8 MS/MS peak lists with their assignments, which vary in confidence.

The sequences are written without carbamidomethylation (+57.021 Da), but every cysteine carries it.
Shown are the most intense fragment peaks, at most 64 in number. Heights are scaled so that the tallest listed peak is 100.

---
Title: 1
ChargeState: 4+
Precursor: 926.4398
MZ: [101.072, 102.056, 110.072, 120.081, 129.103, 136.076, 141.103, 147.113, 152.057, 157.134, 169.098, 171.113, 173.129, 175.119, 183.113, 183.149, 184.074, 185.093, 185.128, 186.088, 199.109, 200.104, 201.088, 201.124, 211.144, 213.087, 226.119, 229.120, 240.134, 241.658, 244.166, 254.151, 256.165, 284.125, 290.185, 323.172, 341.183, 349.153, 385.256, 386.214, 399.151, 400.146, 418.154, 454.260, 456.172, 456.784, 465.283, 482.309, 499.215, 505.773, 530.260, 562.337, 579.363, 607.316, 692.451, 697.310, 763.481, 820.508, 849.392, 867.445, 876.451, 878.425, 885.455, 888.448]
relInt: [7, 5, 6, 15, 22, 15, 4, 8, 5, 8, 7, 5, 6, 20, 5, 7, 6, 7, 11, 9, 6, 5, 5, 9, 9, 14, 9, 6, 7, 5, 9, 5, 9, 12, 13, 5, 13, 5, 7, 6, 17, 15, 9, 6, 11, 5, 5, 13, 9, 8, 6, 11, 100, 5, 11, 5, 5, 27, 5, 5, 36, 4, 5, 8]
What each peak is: 175.119 (y1 +R); 385.256 (y3 +PI); 482.309 (y4 +P); 241.658 (y4++); 579.363 (y5 +P); 290.185 (y5++); 692.451 (y6 +L); 763.481 (y7 +A); 820.508 (y8 +G); 418.154 (b4); 465.283 (y4-NH3); 562.337 (y5-NH3); 400.146 (b4-H2O); 499.215 (b5-H2O); 240.134 (int AAP); 256.165 (int LAA); 284.125 (int APD); 399.151 (int PDAD); 456.172 (int PDADG); 101.072 (Q immonium); 102.056 (E immonium); 120.081 (F immonium)
Proposed sequence: DSNTVGFAEQKPNNDS[Phospho]STSLAAPDADGLGALPPPIR (15%); DSNTVGFAEQKPNNDSS[Phospho]TSLAAPDADGLGALPPPIR (15%); DSNTVGFAEQKPNNDSSTS[Phospho]LAAPDADGLGALPPPIR (15%); DSNTVGFAEQKPNNDSST[Phospho]SLAAPDADGLGALPPPIR (10%)
The peaks do not settle the modification site.

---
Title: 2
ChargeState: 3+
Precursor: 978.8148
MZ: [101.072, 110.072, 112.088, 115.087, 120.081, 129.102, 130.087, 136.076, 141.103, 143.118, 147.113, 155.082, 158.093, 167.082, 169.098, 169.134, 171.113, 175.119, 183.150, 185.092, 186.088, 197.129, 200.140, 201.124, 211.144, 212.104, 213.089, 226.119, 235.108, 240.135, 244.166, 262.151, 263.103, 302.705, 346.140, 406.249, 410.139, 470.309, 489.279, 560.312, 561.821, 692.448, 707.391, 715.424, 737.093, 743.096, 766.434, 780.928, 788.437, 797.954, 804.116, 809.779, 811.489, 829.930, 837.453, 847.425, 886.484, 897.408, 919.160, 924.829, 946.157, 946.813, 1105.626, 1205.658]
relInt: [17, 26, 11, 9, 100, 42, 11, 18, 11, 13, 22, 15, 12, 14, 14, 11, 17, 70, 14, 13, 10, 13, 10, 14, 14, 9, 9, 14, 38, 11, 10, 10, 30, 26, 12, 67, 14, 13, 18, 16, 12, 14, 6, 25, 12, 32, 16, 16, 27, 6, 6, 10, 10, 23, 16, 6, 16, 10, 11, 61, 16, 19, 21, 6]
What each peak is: 175.119 (y1 +R); 470.309 (y4 +PVV); 811.489 (y7 +ANR); 406.249 (y7++); 561.821 (y10++ +PVD); 715.424 (y13++ +PPL); 263.103 (b2 +DF); 410.139 (b3 +M[Oxidation]); 158.093 (y1-NH3); 346.140 (b3-CH4SO); 235.108 (a2); 946.157 (parent-H3PO4+++); 112.088 (R-NH3 immonium); 120.081 (F immonium)
Proposed sequence: DFM[Oxidation]MS[Phospho]PTGSVISRPPLPVDANRPVVR (55%); DFM[Oxidation]MSPTGSVIS[Phospho]RPPLPVDANRPVVR (15%); DFM[Oxidation]MSPTGS[Phospho]VISRPPLPVDANRPVVR (10%); DFM[Oxidation]MSPT[Phospho]GSVISRPPLPVDANRPVVR (5%)
The peaks do not settle the modification site.

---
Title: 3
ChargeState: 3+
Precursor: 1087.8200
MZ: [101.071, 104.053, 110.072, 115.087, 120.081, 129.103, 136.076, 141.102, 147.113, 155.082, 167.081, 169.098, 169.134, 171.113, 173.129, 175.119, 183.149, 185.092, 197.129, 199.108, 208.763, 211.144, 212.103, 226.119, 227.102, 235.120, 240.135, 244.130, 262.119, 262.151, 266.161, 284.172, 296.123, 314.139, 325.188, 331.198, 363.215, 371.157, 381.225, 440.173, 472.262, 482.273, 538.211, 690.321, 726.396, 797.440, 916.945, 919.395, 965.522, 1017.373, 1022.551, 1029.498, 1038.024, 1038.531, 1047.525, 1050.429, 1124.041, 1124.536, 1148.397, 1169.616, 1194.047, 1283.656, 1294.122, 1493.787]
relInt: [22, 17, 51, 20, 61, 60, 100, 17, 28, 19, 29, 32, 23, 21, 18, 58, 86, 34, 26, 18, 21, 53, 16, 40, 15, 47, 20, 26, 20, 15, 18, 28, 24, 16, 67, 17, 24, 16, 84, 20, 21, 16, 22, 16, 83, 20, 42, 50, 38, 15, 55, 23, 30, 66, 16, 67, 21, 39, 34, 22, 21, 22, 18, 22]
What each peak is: 147.113 (y1 +K); 284.172 (y2 +H); 381.225 (y3 +P); 482.273 (y4 +T); 726.396 (y6 +PF); 797.440 (y7 +A); 965.522 (y9 +PA); 1022.551 (y10 +G); 1169.616 (y11 +F); 1283.656 (y12 +N); 1493.787 (y14 +PI); 1017.373 (b8); 1148.397 (b9 +M); 129.103 (y1-H2O); 266.161 (y2-H2O); 363.215 (y3-H2O); 690.321 (b6-H3PO4); 919.395 (b8-H3PO4); 1050.429 (b9-H3PO4); 226.119 (int GPA); 240.135 (int PAA); 325.188 (int PIN); 371.157 (int PSEG); 104.053 (M immonium); 110.072 (H immonium); 120.081 (F immonium); 136.076 (Y immonium)
Proposed sequence: RTYAS[Phospho]ENDMPSEGSYPINFGPAAPFTPHK (70%); RT[Phospho]YASENDMPSEGSYPINFGPAAPFTPHK (25%)
The peaks do not settle the modification site.

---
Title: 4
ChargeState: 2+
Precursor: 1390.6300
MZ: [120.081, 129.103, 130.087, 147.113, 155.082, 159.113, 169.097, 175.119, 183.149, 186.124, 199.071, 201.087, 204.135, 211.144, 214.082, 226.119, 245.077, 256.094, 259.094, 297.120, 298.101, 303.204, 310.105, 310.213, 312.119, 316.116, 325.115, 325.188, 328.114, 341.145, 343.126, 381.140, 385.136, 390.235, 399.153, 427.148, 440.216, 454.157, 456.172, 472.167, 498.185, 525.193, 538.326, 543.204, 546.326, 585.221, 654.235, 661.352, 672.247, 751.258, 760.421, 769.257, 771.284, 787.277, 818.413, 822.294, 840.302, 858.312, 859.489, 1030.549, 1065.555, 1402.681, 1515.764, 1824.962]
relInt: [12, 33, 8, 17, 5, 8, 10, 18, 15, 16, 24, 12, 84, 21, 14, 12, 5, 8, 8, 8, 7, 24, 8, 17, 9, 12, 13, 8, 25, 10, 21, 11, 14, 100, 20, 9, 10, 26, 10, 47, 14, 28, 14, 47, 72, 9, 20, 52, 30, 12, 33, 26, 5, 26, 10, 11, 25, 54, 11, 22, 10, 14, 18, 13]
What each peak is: 147.113 (y1 +K); 204.135 (y2 +G); 303.204 (y3 +V); 390.235 (y4 +S); 546.326 (y6 +GV); 661.352 (y7 +D); 760.421 (y8 +V); 859.489 (y9 +V); 1030.549 (y11 +GN); 1402.681 (y14 +DEQ); 1515.764 (y15 +L); 1824.962 (y18 +PLV); 129.103 (y1-H2O); 130.087 (y1-NH3); 186.124 (y2-H2O); 214.082 (b3-H3PO4); 343.126 (b4-H3PO4); 472.167 (b5-H3PO4); 543.204 (b6-H3PO4); 672.247 (b7-H3PO4); 787.277 (b8-H3PO4); 858.312 (b9-H3PO4); 169.097 (int AP); 183.149 (int PL-CO); 201.087 (int EA); 211.144 (int PL); 245.077 (int ED); 259.094 (int EE); 298.101 (int AED-H2O); 310.213 (int PLV); 316.116 (int AED); 538.326 (int PLVLD)
Proposed sequence: S[Phospho]GSEEAEDAPLVLDEQGNVVDGVSVGK (70%); SGS[Phospho]EEAEDAPLVLDEQGNVVDGVSVGK (30%)
The peaks do not settle the modification site.

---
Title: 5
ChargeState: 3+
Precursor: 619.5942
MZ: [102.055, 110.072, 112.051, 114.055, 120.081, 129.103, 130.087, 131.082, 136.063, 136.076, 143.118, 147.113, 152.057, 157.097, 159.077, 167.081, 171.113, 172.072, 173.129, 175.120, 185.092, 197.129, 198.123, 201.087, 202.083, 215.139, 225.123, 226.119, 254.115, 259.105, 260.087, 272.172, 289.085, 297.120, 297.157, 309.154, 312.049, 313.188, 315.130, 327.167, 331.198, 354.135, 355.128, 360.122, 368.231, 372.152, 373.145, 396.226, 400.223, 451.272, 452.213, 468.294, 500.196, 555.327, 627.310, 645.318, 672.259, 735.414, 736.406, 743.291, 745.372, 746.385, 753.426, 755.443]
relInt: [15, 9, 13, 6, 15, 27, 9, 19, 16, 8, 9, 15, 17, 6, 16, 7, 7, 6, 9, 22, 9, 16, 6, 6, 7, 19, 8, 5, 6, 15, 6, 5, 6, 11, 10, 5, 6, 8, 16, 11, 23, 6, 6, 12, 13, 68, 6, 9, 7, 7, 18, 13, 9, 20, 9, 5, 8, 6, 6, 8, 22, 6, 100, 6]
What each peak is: 147.113 (y1 +K); 331.198 (y3 +PS); 672.259 (y6 +SSS[Phospho]); 743.291 (y7 +A); 372.152 (y7++); 159.077 (b2 +SA); 129.103 (y1-H2O); 130.087 (y1-NH3); 313.188 (y3-H2O); 157.097 (y3-H2O++); 400.223 (y4-H3PO4); 645.318 (y7-H3PO4); 452.213 (b9-H3PO4++); 131.082 (a2); 102.055 (E immonium); 120.081 (F immonium)
Proposed sequence: SAS[Phospho]PSKFESLASSS[Phospho]PSK (35%); SASPSKFES[Phospho]LASSS[Phospho]PSK (25%); SASPS[Phospho]KFESLASSS[Phospho]PSK (10%)
The peaks do not settle the modification site.

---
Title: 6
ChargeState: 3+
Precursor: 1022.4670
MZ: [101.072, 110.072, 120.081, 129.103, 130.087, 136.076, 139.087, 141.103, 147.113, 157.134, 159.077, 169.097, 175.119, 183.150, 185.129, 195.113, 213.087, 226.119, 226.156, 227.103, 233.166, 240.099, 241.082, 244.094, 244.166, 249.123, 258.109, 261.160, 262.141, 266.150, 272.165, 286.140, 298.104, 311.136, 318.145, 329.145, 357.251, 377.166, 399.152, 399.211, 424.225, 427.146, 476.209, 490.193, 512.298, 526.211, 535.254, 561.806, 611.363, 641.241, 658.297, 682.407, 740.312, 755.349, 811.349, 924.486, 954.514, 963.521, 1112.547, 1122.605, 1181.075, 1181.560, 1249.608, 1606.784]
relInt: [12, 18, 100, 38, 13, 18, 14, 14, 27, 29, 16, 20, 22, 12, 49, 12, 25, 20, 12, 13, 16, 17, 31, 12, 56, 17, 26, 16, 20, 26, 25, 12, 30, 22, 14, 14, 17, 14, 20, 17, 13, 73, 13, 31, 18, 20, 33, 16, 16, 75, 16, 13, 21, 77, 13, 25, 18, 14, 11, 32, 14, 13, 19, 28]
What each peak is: 147.113 (y1 +K); 262.141 (y2 +D); 377.166 (y3 +D); 1249.608 (y10); 755.349 (y12++ +PY); 1606.784 (y13 +P); 185.129 (b2 +IA); 272.165 (b3 +S); 129.103 (y1-H2O); 130.087 (y1-NH3); 1181.075 (y21-H3PO4++); 157.134 (a2); 244.166 (a3); 226.119 (int APG); 266.150 (int PPA); 535.254 (int PPAPGD); 101.072 (Q immonium); 110.072 (H immonium); 120.081 (F immonium); 136.076 (Y immonium)
Proposed sequence: IASSTFPPAPGDHT[Phospho]PPYPELYQELDDK (75%); IASST[Phospho]FPPAPGDHTPPYPELYQELDDK (5%)
The peaks do not settle the modification site.

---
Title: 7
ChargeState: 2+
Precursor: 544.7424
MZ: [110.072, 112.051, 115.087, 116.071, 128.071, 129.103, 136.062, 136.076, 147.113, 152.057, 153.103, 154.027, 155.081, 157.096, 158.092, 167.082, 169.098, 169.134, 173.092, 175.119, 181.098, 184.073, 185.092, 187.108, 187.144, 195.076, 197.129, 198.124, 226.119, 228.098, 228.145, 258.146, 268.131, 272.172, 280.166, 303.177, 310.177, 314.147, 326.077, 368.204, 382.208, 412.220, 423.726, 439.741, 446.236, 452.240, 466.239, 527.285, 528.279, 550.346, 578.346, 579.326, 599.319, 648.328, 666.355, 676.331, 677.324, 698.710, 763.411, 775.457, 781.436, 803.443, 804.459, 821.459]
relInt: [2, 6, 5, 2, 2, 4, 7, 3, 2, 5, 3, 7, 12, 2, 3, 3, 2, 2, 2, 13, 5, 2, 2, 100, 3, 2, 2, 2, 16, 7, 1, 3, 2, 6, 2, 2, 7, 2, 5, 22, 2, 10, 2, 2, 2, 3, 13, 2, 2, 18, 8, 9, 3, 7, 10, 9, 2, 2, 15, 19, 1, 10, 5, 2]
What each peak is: 175.119 (y1 +R); 303.177 (y2 +Q); 466.239 (y3 +Y); 579.326 (y4 +L); 666.355 (y5 +S); 763.411 (y6 +P); 382.208 (y6++); 326.077 (b3 +SGT[Phospho]); 158.092 (y1-NH3); 423.726 (y7-H3PO4++); 452.240 (y8-H3PO4++); 228.098 (b3-H3PO4); 136.076 (Y immonium)
Proposed sequence: SGT[Phospho]PSLYQR (98%)
Modified residues: phosphorylation on T3
Formula: C43H70N13O18P
Error: +0.3 ppm
Intensity explained: 20%
Residues the ladder does not order: S1-T3

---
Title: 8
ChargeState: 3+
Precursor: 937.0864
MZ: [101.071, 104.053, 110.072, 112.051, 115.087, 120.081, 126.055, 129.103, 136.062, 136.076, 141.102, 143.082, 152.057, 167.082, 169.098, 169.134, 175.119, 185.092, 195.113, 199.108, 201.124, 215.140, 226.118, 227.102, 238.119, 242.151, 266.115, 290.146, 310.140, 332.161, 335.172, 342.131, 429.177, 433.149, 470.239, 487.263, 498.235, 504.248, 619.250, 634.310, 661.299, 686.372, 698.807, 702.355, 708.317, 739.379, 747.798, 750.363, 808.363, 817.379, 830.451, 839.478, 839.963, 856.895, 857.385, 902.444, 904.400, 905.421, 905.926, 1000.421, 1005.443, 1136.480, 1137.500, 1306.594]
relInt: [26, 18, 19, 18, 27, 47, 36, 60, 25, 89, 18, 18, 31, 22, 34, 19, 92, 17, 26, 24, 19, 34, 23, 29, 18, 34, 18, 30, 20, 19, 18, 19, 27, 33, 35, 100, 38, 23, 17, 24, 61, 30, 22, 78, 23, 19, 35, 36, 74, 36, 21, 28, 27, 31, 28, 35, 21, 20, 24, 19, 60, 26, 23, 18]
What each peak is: 175.119 (y1 +R); 487.263 (y4 +PSQ); 702.355 (y6 +SQ); 817.379 (y7 +D); 1005.443 (y9 +GM); 1136.480 (y10 +M); 1306.594 (y12 +GL); 808.363 (y15++ +PPD); 856.895 (y16++ +P); 905.421 (y17++ +P); 242.151 (b2 +LQ); 1000.421 (b8); 470.239 (y4-NH3); 739.379 (b7-H3PO4); 902.444 (b8-H3PO4); 310.140 (int PPD); 332.161 (int PAY); 433.149 (int PS[Phospho]PA); 504.248 (int PPPPD); 101.071 (Q immonium); 104.053 (M immonium); 136.076 (Y immonium); 905.926 (y17++ 13C)
Proposed sequence: LQPS[Phospho]PAYYPPPPDGLMGMDSQPSQR (98%)
Modified residues: phosphorylation on S4
Formula: C120H182N31O41PS2
Error: +3.0 ppm
Intensity explained: 45%
Residues the ladder does not order: L1-Q2, P3-Y8, P11-D13, G14-L15, G17-M18, S20-Q21, P22-Q24

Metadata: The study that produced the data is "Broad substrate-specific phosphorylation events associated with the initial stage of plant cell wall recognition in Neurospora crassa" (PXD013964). Organism: Neurospora crassa. Proteolytic enzyme: trypsin. Recorded on Q Exactive.